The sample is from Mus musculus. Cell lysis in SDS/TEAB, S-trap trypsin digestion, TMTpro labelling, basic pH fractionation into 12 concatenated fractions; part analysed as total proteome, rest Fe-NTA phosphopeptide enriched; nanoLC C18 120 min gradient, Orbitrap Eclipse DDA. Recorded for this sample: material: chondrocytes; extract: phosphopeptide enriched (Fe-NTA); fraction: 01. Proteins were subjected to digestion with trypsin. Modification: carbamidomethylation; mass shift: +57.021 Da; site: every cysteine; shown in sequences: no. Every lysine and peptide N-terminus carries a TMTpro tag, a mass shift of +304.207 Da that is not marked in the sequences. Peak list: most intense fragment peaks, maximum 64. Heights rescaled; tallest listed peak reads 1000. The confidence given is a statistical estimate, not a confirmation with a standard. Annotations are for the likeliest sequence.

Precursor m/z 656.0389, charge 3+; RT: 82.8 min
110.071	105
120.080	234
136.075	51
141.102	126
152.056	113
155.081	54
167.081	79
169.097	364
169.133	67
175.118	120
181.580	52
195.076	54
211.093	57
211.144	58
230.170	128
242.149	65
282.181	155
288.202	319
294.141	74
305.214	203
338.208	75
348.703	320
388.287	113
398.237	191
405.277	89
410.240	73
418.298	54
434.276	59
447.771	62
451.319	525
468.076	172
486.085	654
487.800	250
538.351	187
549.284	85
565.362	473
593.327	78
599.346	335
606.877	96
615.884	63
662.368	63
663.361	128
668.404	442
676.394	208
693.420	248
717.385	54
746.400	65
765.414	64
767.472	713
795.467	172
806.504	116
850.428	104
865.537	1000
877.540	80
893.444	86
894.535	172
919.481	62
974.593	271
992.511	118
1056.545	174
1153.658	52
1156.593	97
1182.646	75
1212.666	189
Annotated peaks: {"451.32": "y1", "565.36": "y2", "599.35": "b3-H3PO4", "974.59": "y6", "487.80": "y6^2", "693.42": "y3", "676.39": "y3-NH3", "305.21": "whole tag", "894.54": "b6-H3PO4", "795.47": "b5-H3PO4", "282.18": "int PAL", "992.51": "b6", "806.50": "y4", "405.28": "a1", "893.44": "b5", "877.54": "y5", "410.24": "int PALQ"}
Ranked matches:
* QPS(+79.97)PVVPALQNK (99%)
Modified residues: phosphorylation on S3
Chemical formula: C73[13C]14H147N18[15N]4O26P
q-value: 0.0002
Protein's organism: Mus musculus
Precursor neutral mass: 1965.095 Da
Order taken from the database: Q1-V5